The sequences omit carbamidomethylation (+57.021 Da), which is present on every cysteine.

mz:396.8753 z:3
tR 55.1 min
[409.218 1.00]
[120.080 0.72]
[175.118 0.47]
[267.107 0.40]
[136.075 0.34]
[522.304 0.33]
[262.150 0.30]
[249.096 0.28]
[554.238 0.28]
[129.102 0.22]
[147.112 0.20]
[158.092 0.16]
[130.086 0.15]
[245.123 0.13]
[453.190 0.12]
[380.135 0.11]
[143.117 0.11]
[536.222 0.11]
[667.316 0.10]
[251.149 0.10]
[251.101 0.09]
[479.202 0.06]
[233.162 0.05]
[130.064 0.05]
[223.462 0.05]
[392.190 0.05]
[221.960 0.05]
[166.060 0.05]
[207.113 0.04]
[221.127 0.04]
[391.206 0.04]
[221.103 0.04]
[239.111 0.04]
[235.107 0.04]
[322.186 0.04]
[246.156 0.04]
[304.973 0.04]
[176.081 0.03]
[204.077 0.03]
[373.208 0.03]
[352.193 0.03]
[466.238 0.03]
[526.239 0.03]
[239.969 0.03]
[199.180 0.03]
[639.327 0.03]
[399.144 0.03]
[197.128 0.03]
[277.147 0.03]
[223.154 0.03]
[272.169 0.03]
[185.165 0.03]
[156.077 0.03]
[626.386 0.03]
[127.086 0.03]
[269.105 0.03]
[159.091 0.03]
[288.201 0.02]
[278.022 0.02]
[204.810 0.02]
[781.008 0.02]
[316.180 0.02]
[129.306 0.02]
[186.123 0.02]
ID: EHMVGIIFSR (confidence 99%)
Elemental formula: C53H85N15O14S
Monoisotopic mass: 1187.6121 Da
Explained intensity: 66%
Backbone bonds with an ion: 6 of 9
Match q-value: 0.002
Measured neutral mass: 1187.604 Da
Order not fixed by the main ion series: E1-H2, M3-G5
Assigned peaks: y3 at 409.218, immonium F at 120.080, y1 at 175.118, b2 at 267.107, y4 at 522.304, y2 at 262.150, b2-H2O at 249.096, b5 at 554.238, y1-NH3 at 158.092, y2-NH3 at 245.123, b3-H2O at 380.135, b5-H2O at 536.222, b6 at 667.316, b4-H2O at 479.202, y3-NH3 at 392.190, internal-FS-CO at 207.113, parent-NH3+++ at 391.206, a2 at 239.111, internal-FS at 235.107, a5 at 526.239, a6 at 639.327, internal-HM at 269.105

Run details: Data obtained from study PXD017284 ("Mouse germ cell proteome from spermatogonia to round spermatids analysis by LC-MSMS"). Organism(s): Mus musculus. Recorded for this sample: material: male germ cells; fraction: fraction 4. Proteins were digested with trypsin. Fragmentation: HCD; instrument: Q Exactive HF.